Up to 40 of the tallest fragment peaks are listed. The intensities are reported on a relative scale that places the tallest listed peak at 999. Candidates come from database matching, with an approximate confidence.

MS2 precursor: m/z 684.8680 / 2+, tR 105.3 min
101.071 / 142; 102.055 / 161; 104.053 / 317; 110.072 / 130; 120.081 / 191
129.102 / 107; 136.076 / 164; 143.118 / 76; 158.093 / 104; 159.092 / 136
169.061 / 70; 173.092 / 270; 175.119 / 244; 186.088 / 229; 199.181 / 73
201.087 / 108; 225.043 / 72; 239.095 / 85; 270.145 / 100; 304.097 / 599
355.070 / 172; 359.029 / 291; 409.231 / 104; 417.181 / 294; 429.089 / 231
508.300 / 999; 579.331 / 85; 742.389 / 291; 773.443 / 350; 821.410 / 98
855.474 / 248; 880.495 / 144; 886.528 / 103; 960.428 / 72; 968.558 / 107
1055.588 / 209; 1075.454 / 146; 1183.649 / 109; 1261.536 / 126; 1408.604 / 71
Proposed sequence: GQQSLIYSFVAR (prob. 99%)
Elemental formula: C62H97N17O18
Bond coverage: 7 of 11
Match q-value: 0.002
Matched peaks:
| m/z | ion |
|---|---|
| 101.071 | imm(Q) |
| 120.081 | imm(F) |
| 136.076 | imm(Y) |
| 158.093 | a2+ |
| 169.061 | b2-NH3+ |
| 175.119 | y1+ |
| 186.088 | b2+ |
| 579.331 | y5+ |
| 742.389 | y6+ |
| 855.474 | y7+ |
| 968.558 | y8+ |
| 1055.588 | y9+ |
| 1183.649 | y10+ |

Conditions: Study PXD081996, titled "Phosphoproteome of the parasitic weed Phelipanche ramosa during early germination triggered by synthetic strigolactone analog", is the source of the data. The enzyme used for digestion was trypsin. Spectra were recorded on Orbitrap Exploris 240 using HCD fragmentation.